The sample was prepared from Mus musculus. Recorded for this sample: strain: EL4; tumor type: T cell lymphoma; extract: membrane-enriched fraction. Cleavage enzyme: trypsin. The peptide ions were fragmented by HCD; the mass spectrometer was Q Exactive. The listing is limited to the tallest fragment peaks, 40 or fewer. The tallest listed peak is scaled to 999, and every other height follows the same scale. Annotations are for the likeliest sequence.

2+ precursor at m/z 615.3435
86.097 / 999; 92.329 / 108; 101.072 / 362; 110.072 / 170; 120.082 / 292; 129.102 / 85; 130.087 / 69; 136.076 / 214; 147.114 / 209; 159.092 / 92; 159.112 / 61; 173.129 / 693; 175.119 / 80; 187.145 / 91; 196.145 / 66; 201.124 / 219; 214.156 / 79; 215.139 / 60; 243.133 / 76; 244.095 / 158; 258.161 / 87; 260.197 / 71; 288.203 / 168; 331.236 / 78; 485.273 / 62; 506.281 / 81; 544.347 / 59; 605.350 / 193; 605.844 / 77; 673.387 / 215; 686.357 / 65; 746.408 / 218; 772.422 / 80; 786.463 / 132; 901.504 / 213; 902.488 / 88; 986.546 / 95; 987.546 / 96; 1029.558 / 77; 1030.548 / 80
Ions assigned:
| m/z | ion |
|---|---|
| 86.097 | imm(L/I) |
| 101.072 | imm(Q) |
| 129.102 | y1-H2O |
| 130.087 | y1-NH3 |
| 147.114 | y1 |
| 173.129 | a2 |
| 201.124 | b2 |
| 215.139 | internal IE-CO |
| 243.133 | internal IE |
| 244.095 | internal QD |
| 260.197 | y2 |
| 331.236 | y3 |
| 506.281 | y9-H2O²⁺ |
| 544.347 | y5 |
| 673.387 | y6 |
| 786.463 | y7 |
| 901.504 | y8 |
| 1029.558 | y9 |
Shortlist:
1. SIQDIENVALK (99%)
Share of listed intensity explained: 60% | Backbone bonds with an ion: 8 of 10 | Protein's organism: Mus musculus | Neutral mass: 1228.672 Da | Order taken from the database: S1-I2, N7-V8